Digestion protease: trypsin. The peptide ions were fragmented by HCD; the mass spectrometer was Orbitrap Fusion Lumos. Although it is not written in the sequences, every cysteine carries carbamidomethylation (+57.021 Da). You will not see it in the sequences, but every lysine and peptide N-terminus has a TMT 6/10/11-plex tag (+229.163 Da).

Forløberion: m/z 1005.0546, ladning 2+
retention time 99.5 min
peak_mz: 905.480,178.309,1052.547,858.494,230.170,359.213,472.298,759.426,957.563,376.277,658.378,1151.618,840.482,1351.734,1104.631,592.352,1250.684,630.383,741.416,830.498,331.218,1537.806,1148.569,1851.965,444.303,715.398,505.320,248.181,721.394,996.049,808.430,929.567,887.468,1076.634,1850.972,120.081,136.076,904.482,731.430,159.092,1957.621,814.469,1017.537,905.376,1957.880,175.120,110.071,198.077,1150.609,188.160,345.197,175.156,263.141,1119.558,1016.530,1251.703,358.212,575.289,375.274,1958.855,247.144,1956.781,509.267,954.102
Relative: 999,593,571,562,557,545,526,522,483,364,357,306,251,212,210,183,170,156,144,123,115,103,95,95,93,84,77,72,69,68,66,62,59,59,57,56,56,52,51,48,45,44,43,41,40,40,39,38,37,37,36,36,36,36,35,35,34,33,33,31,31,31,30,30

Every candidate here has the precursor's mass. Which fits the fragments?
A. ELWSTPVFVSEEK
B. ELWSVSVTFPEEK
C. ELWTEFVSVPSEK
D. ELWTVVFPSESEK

Answer D: ELWTVVFPSESEK.

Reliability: very high
Ions assigned:
- 120.081: imm(F)
- 159.092: imm(W)
- 230.170: cleaved tag
- 247.144: internal VF
- 331.218: a1
- 359.213: b1
- 376.277: y1
- 444.303: a2
- 472.298: b2
- 505.320: y2
- 592.352: y3
- 630.383: a3
- 658.378: b3
- 721.394: y4
- 731.430: a4
- 741.416: b4-H2O
- 759.426: b4
- 808.430: y5
- 830.498: a5
- 840.482: b5-H2O
- 858.494: b5
- 887.468: y6-H2O
- 905.480: y6
- 929.567: a6
- 957.563: b6
- 996.049: prec-H2O^2+
- 1052.547: y7
- 1076.634: a7
- 1104.631: b7
- 1151.618: y8
- 1250.684: y9
- 1351.734: y10
- 1537.806: y11